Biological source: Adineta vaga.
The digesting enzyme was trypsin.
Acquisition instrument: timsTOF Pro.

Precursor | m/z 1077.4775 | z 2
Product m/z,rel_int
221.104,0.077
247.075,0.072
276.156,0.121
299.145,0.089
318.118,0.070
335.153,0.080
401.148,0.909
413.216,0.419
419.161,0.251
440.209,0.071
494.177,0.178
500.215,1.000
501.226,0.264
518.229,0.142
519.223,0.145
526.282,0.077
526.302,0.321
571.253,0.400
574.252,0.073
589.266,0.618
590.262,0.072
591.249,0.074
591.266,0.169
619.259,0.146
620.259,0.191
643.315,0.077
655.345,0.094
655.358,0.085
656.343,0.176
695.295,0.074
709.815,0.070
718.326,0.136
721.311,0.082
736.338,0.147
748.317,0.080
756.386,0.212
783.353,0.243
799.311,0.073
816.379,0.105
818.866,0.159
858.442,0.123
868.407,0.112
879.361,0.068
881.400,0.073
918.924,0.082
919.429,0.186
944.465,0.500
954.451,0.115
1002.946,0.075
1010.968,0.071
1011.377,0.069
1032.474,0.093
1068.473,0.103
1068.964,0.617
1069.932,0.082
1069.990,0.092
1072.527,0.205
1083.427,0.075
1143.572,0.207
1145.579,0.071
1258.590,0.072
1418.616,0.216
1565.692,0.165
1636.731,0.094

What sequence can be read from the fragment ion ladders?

In neutral form, the 2+ precursor at m/z 1077.4775 has a mass of 2152.940 Da.

y series | from C-terminus | start H2O + H+ (19.018):
y2 276.156: +257.138 = possibly E + K, or R + T
y3 413.216: +137.060 = H
y4 526.302: +113.086 = L/I
y5 655.345: +129.043 = E
y6 756.386: +101.041 = T
y8 944.465: +188.079 = possibly G + M, or S + T
y9 1072.527: +128.062 = Q
y10 1143.572: +71.045 = A
y11 1258.590: +115.018 = D
y12 1418.616: +160.026 = C(+57.02)
y13 1565.692: +147.076 = F
y14 1636.731: +71.039 = A
How far from the last y ion to MH+? 517.22 = an unread stretch

Start at 1.007 (a proton) and follow the b series from the N-terminus:
b2 247.075: +246.068 = possibly D + M
b3 318.118: +71.043 = A
b4 419.161: +101.043 = T
b5 518.229: +99.068 = V
b6 589.266: +71.037 = A
b7 736.338: +147.072 = F
b9 1011.377: +275.039 = possibly C(+57.02) + D

So far the sequence reads (246.068 Da)ATVAFC(+57.02)DAQ(188.079 Da)TELH(257.138 Da), with masses in place of the unread parts. L is written for L/I.

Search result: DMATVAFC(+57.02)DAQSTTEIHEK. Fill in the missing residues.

246.068 = DM (calculated 246.067)
188.079 = ST (calculated 188.080)
257.138 = EK (calculated 257.138)
Total: 2152.941 Da calculated, 2152.940 Da from the precursor.

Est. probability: 99%
Peak annotations: [(247.08, "b2+"), (276.16, "y2+"), (318.12, "b3+"), (401.15, "b4-H2O+"), (413.22, "y3+"), (419.16, "b4+"), (500.22, "b5-H2O+"), (518.23, "b5+"), (526.30, "y4+"), (571.25, "b6-H2O+"), (589.27, "b6+"), (655.35, "y5+"), (709.82, "y12++"), (718.33, "b7-H2O+"), (736.34, "b7+"), (756.39, "y6+"), (783.35, "y13++"), (818.87, "y14++"), (868.41, "y15++"), (918.92, "y16++"), (944.47, "y8+"), (954.45, "y17++"), (1010.97, "y18-H2O++"), (1011.38, "b9+"), (1068.47, "parent-H2O++"), (1068.96, "parent-NH3++"), (1072.53, "y9+"), (1143.57, "y10+"), (1258.59, "y11+"), (1418.62, "y12+"), (1565.69, "y13+"), (1636.73, "y14+")]